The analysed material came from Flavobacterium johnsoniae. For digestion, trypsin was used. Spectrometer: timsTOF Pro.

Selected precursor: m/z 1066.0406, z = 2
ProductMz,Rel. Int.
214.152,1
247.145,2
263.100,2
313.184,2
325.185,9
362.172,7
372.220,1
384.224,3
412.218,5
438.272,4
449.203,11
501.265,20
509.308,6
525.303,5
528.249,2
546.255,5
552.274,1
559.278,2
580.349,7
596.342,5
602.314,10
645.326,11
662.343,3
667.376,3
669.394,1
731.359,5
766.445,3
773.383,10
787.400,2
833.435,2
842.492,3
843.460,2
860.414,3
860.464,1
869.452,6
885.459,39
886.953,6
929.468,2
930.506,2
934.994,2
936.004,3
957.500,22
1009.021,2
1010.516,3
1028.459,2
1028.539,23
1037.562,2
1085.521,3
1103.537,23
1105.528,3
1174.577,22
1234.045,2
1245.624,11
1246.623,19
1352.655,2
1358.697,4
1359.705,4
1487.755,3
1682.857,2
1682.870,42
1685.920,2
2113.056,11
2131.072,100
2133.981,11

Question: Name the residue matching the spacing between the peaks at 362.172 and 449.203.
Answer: Delta = 87.031; match: serine (S) (residue mass 87.032).

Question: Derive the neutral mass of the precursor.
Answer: 2130.067 Da, where the mass equals 2 times (m/z − 1.00728).

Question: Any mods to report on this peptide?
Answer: None.

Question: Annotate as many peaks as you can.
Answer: {"y5": 501.265, "y6 +T": 602.314, "y7 +E": 731.359, "y10 +PFQ": 1103.537, "y10²⁺": 552.274, "y11 +A": 1174.577, "y12 +A": 1245.624, "y13 +I": 1358.697, "y16 +PVQ": 1682.870, "y17²⁺ +S": 885.459, "y18²⁺ +V": 934.994, "b2 +DF": 263.100, "b3 +V": 362.172, "b4 +S": 449.203, "b5 +P": 546.255, "b6 +V": 645.326, "b7 +Q": 773.383, "b9 +IA": 957.500, "b10 +A": 1028.539, "y10-H2O": 1085.521, "y16-NH3²⁺": 833.435, "b5-H2O": 528.249, "b8-NH3": 869.452, "precursor": 2131.072, "internal-FV": 247.145, "internal-PVQ": 325.185, "internal-QIAA": 384.224, "internal-SPVQ": 412.218, "internal-PVQI": 438.272, "internal-PVQIA": 509.308, "internal-PVQIAA": 580.349, "y13+i": 1359.705}

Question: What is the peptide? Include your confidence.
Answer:
- DFVSPVQIAAPFQETPADAK (99%)

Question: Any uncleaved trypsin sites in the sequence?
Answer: None were missed.

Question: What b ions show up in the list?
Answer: b2, b3, b4, b5, b6, b7, b9 and b10.

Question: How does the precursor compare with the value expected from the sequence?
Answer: The m/z should be 1066.0389 in theory, so the error is +1.6 ppm.